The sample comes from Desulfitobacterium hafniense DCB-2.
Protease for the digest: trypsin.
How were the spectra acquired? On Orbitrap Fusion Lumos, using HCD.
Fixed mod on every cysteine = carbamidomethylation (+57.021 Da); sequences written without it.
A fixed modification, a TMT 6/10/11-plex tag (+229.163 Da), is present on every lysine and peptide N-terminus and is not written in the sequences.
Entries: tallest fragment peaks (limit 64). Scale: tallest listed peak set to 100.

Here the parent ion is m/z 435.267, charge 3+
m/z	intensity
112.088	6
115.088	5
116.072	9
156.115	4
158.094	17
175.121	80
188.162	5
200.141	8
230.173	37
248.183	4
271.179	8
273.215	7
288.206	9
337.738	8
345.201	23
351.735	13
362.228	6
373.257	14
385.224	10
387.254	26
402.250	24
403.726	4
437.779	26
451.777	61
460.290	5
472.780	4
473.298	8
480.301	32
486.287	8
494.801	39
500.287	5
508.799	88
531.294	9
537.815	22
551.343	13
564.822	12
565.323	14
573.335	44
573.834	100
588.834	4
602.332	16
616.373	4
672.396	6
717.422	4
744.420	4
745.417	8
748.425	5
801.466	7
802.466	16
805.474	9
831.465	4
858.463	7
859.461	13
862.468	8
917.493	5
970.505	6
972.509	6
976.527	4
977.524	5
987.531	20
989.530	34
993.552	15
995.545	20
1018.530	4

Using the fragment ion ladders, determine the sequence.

From precursor m/z 435.267 and charge 3+, the neutral mass comes to 1302.779 Da.

y ions: C-terminus first, starting mass water plus a proton (19.018):
y1 175.121: +156.103 = R
y2 288.206: +113.085 = L/I
y3 402.250: +114.044 = N
y4 531.294: +129.044 = E
y5 602.332: +71.038 = A
From: last y ion; to: whole peptide (MH+); difference: 701.45 = tentatively D + K(+229.16), after taking off the terminal +229.16, order unknown

Reading, N- to C-terminus: [gap 701.45]AENLR (unresolved stretches are given as masses). Mass does not tell L from I, so L stands for either.

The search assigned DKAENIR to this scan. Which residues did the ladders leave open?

- (tmt)-DK(tmt): calculated 701.448, observed 701.45
The peptide's calculated mass is 1302.766 Da.

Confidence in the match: very strong, 99%
Matched peaks: 112.088 [imm. R-NH3] | 158.094 [y1-NH3] | 175.121 [y1] | 230.173 [whole tag] | 271.179 [y2-NH3] | 288.206 [y2] | 345.201 [b1] | 351.735 [b2++] | 385.224 [y3-NH3] | 387.254 [b3++] | 402.250 [y3] | 451.777 [b4++] | 480.301 [y6++] | 500.287 [b5-NH3++] | 508.799 [b5++] | 531.294 [y4] | 602.332 [y5] | 672.396 [int. KAEN]